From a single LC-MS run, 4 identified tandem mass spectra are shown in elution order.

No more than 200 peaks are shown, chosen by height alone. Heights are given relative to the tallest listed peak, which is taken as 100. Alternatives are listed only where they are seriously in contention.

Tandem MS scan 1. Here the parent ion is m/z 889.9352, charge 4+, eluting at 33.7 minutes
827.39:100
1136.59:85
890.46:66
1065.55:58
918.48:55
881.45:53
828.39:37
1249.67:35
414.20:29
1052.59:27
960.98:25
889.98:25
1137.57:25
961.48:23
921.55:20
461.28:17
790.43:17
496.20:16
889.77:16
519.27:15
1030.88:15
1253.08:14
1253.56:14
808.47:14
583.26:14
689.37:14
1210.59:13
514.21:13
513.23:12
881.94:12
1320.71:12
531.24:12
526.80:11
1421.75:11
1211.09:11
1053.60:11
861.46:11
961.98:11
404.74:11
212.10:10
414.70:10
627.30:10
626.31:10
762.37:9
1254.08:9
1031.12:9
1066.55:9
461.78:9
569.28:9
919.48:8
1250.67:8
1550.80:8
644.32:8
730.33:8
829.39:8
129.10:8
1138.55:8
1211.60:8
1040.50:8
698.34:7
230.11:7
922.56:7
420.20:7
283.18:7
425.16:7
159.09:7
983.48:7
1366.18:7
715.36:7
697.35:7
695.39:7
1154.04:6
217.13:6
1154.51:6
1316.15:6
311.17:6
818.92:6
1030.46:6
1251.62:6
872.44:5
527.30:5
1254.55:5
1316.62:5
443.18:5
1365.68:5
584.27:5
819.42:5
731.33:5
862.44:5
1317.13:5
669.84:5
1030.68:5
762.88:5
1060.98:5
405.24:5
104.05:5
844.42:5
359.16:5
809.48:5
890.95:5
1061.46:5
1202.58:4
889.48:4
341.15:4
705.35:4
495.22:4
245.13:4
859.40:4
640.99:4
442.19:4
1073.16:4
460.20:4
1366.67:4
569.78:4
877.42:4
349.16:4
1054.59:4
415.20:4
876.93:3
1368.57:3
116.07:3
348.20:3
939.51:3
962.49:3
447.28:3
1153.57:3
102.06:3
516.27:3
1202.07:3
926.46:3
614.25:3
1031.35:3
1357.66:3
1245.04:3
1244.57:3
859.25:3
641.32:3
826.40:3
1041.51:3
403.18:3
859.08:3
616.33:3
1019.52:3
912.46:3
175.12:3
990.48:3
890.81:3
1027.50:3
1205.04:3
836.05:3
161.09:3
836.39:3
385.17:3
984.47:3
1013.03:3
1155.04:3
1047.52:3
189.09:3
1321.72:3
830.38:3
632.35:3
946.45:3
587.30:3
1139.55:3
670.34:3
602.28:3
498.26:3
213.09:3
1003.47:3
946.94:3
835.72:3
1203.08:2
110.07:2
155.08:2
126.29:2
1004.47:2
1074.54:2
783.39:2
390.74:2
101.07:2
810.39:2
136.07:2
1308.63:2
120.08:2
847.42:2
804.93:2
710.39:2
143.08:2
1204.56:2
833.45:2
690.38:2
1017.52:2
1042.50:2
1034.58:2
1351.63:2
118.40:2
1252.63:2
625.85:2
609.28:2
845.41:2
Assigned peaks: 101.07 Q immonium, 102.06 E immonium, 104.05 M immonium, 110.07 H immonium, 120.08 F immonium, 136.07 Y immonium, 159.09 W immonium, 161.09 b4+++, 175.12 y1, 212.10 internal PGG, 311.17 internal PGGV, 348.20 b6++, 403.18 y4-NH3, 404.74 b7++, 405.24 b7++ 13C, 414.20 y7++, 414.70 y7++ 13C, 415.20 y7++ 13C2, 420.20 y4, 461.28 b8++, 461.78 b8++ 13C, 526.80 b9++, 527.30 b9++ 13C, 569.28 y11++, 569.78 y11++ 13C, 583.26 y5, 584.27 y5 13C, 625.85 b11++, 626.31 y12++, 695.39 b6, 710.39 b12-NH3++, 730.33 y6, 731.33 y6 13C, 808.47 b7, 809.48 b7 13C, 827.39 y7, 828.39 y7 13C, 829.39 y7 13C2, 835.72 y23+++, 836.05 y23+++ 13C, 836.39 y23+++ 13C2, 921.55 b8, 922.56 b8 13C, 926.46 y8, 946.45 y18++, 946.94 y18++ 13C, 983.48 y9, 1034.58 b9-H2O, 1040.50 y10, 1047.52 b18++, 1052.59 b9, 1053.60 b9 13C, 1060.98 y20++, 1137.57 y11, 1153.57 b20++, 1154.04 y21++, 1202.07 b21-NH3++, 1202.58 b21-NH3++ 13C, 1203.08 b21-NH3++ 13C2, 1204.56 y22++, 1210.59 b21++, 1211.09 b21++ 13C, 1211.60 b21++ 13C2, 1244.57 y23-NH3++, 1251.62 y12, 1252.63 y12 13C, 1253.08 y23++, 1316.15 b24++, 1365.68 b25++, 1366.18 b25++ 13C, 1366.67 b25++ 13C2, 1550.80 b13
Call: KSQHTLIIMPTWNDEKNGPDNPGGVPFYGMGR - high

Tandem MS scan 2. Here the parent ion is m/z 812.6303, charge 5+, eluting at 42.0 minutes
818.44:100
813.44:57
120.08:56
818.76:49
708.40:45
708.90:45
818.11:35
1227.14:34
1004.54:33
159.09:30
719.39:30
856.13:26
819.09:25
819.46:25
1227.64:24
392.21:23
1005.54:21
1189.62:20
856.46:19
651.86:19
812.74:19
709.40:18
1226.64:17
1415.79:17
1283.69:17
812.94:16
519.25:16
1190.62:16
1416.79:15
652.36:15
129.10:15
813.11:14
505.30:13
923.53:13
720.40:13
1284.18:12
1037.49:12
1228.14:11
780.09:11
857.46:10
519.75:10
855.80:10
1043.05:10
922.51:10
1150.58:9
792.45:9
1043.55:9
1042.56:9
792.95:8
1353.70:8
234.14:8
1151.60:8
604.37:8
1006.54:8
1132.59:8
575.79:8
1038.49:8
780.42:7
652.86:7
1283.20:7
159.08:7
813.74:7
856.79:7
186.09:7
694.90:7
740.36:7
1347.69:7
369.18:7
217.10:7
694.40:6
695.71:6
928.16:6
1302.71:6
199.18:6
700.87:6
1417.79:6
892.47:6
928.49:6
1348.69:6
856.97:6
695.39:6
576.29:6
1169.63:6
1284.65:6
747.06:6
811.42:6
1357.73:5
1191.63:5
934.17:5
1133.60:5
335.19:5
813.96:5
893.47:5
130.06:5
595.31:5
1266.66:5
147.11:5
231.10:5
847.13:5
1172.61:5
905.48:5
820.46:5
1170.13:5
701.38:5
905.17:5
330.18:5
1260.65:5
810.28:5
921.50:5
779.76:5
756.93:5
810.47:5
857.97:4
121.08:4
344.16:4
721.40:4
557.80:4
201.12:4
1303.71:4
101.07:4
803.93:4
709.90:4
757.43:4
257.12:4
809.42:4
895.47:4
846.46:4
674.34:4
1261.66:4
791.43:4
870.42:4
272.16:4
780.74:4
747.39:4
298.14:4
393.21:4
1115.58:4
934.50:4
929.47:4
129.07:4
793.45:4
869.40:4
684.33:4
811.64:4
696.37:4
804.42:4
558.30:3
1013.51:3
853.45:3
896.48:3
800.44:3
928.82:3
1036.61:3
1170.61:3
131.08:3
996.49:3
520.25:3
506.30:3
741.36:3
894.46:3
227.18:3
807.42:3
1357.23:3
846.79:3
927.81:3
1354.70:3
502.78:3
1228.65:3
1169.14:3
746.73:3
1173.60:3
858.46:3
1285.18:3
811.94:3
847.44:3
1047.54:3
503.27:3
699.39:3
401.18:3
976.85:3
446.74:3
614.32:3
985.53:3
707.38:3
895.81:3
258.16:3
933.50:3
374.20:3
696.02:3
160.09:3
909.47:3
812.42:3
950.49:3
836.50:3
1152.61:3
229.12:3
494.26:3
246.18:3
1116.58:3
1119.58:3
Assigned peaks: 101.07 Q immonium, 120.08 F immonium, 121.08 F immonium 13C, 129.07 internal GA, 129.10 y1-H2O, 131.08 internal AS-CO, 147.11 y1, 159.08 internal AS, 159.09 y3-H2O++, 186.09 internal GQ, 199.18 a2, 201.12 internal VE-CO, 227.18 b2, 229.12 internal VE, 234.14 y2, 257.12 internal AGQ, 272.16 internal IGT, 335.19 y3, 344.16 internal SAGQ, 369.18 internal DPGV, 374.20 y4-H2O, 392.21 y4, 393.21 y4 13C, 401.18 internal WVD, 494.26 y9-NH3++, 502.78 y9++, 503.27 y9++ 13C, 505.30 y5, 506.30 y5 13C, 557.80 y10-H2O++, 558.30 y10-H2O++ 13C, 595.31 y11++, 604.37 y6, 614.32 b17+++, 651.86 b11++, 652.36 b11++ 13C, 652.86 b11++ 13C2, 674.34 y13++, 699.39 b12-H2O++, 708.40 b12++, 708.90 b12++ 13C, 709.40 b12++ 13C2, 709.90 b12++ 13C3, 719.39 y7, 720.40 y7 13C, 721.40 y7 13C2, 746.73 b21+++, 747.06 b21+++ 13C, 747.39 b21+++ 13C2, 756.93 b13++, 757.43 b13++ 13C, 792.45 b14++, 792.95 b14++ 13C, 793.45 b14++ 13C2, 1004.54 y9, 1005.54 y9 13C, 1006.54 y9 13C2, 1042.56 b19++, 1115.58 y10-NH3, 1116.58 y10-NH3 13C, 1119.58 b21++, 1132.59 y10, 1133.60 y10 13C, 1169.14 b22++, 1169.63 b22++ 13C, 1170.13 b22++ 13C2, 1189.62 y11, 1190.62 y11 13C, 1191.63 y11 13C2, 1226.64 b23++, 1227.14 b23++ 13C, 1227.64 b23++ 13C2, 1228.14 b23++ 13C3, 1260.65 y12, 1261.66 y12 13C, 1302.71 b11, 1303.71 b11 13C, 1347.69 y13, 1348.69 y13 13C, 1353.70 p+++, 1415.79 b12, 1416.79 b12 13C, 1417.79 b12 13C2
Call: LLKEFRVEASELPAEGAKDPGVDLFSAGQWVDVIGTSK - high

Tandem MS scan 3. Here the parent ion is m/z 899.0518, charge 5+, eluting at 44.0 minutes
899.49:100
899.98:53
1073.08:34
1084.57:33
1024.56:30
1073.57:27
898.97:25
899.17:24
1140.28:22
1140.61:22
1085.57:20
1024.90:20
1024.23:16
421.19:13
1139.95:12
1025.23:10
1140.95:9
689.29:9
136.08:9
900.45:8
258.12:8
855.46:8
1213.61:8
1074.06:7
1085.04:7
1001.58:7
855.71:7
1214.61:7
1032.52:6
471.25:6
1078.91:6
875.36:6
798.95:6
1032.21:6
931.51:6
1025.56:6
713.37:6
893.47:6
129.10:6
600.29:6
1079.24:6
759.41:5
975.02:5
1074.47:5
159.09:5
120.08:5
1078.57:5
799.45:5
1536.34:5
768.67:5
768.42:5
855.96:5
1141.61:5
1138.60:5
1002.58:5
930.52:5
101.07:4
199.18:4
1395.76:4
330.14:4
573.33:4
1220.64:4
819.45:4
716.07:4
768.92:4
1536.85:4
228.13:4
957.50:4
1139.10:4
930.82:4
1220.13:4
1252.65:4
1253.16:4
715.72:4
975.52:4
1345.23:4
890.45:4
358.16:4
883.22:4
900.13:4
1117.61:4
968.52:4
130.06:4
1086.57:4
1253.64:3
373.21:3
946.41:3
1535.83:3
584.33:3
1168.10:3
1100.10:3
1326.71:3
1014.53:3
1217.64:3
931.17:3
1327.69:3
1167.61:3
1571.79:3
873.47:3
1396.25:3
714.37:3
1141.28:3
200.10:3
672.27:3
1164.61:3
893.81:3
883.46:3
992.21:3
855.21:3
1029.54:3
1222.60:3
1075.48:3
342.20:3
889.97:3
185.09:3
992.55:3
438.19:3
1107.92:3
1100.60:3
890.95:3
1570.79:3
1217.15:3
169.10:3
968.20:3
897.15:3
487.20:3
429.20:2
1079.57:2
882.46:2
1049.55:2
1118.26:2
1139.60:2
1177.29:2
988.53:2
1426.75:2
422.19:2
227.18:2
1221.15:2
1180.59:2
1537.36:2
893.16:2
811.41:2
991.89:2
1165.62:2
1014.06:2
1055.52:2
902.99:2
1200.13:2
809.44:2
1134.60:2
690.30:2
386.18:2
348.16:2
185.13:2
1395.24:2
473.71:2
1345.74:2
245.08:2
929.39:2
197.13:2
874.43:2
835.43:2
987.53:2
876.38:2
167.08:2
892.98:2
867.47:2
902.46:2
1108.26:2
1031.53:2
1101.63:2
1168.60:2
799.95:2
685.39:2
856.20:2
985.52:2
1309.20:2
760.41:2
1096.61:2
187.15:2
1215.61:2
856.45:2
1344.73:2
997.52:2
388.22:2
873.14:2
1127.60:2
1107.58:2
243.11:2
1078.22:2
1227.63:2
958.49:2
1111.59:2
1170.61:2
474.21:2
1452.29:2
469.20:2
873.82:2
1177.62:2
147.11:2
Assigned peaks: 101.07 a1, 129.10 y1-H2O, 136.08 Y immonium, 147.11 y1, 159.09 W immonium, 243.11 b2, 330.14 internal PSY-H2O, 348.16 internal PSY, 386.18 internal WAQ, 421.19 internal YWA, 422.19 internal YWA 13C, 469.20 b4, 672.27 b6-NH3, 689.29 b6, 690.30 b6 13C, 798.95 y14++, 799.45 y14++ 13C, 799.95 y14++ 13C2, 835.43 y22+++, 856.45 y15++, 873.14 y23+++, 873.47 y23+++ 13C, 875.36 b7, 929.39 b8-NH3, 946.41 b8, 968.20 y26+++, 991.89 y27+++, 992.21 y27+++ 13C, 992.55 y27+++ 13C2, 1001.58 y8, 1002.58 y8 13C, 1024.23 y28+++, 1024.56 y28+++ 13C, 1024.90 y28+++ 13C2, 1025.23 y28+++ 13C3, 1074.47 b9, 1075.48 b9 13C, 1078.57 y29+++, 1078.91 y29+++ 13C, 1079.24 y29+++ 13C2, 1079.57 y29+++ 13C3, 1107.58 y30+++, 1107.92 y30+++ 13C, 1108.26 y30+++ 13C2, 1139.95 y31+++, 1140.28 y31+++ 13C, 1140.61 y31+++ 13C2, 1140.95 y31+++ 13C3, 1167.61 y20++, 1217.15 y21++, 1217.64 y21++ 13C, 1252.65 y22++, 1253.16 y22++ 13C, 1309.20 y23++, 1344.73 y24++, 1345.23 y24++ 13C, 1345.74 y24++ 13C2, 1395.24 y25++, 1535.83 y28++, 1536.34 y28++ 13C, 1536.85 y28++ 13C2, 1537.36 y28++ 13C3
Call: QNPEGYWAQPSYPALTALAVTAYMRDPANQGKPVPEYIRK - fairly high

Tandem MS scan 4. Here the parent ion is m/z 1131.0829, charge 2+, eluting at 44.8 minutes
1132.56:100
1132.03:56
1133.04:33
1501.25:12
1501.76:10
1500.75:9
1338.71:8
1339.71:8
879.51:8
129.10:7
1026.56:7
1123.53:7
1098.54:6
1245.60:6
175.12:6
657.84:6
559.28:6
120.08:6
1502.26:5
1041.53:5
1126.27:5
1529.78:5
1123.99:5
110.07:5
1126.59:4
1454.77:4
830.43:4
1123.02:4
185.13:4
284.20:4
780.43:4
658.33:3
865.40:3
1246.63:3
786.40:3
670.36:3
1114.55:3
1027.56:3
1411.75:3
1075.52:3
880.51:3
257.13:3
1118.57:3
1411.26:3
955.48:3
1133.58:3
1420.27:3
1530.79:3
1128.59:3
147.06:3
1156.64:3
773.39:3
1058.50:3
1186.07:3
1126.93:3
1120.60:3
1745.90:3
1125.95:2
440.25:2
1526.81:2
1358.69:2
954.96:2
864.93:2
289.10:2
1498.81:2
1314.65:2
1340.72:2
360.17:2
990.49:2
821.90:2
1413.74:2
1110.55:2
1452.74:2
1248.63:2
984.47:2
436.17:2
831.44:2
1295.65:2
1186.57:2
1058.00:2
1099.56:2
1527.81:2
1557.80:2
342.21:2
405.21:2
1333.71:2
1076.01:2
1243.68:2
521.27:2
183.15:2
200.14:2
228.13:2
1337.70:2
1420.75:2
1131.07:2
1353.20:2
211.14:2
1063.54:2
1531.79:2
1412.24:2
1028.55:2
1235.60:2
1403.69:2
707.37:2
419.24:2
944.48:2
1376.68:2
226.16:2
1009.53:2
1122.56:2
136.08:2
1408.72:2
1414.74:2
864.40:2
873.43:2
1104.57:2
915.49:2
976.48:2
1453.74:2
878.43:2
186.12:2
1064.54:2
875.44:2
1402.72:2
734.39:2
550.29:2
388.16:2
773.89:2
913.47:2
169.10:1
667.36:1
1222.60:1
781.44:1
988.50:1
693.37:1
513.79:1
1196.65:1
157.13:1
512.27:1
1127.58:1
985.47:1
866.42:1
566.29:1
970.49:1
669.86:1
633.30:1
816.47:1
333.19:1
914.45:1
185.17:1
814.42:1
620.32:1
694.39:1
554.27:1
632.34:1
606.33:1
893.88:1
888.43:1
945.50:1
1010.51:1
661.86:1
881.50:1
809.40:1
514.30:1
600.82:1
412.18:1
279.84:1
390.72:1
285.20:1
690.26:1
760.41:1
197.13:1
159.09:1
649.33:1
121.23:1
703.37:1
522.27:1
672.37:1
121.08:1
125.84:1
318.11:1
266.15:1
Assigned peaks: 110.07 H immonium, 120.08 F immonium, 121.08 F immonium 13C, 136.08 Y immonium, 157.13 a2, 159.09 W immonium, 175.12 y1, 185.13 b2, 284.20 b3, 285.20 b3 13C, 419.24 y3, 1110.55 y9-NH3, 1122.56 p-NH3++, 1127.58 y9, 1452.74 y12, 1453.74 y12 13C
Call: IAVYAGSFDPLTNGHLWMIR - fairly high

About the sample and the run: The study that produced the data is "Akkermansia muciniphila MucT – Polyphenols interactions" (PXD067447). Biological source: Akkermansia muciniphila ATCC BAA-835. Experimental condition: strain: MucT (ATCC BAA-835); material: cells; medium: basal medium; treatment: vehicle control; time: 12 h. Protease for the digest: trypsin. The peptide ions were fragmented by HCD; the mass spectrometer was Orbitrap Exploris 480.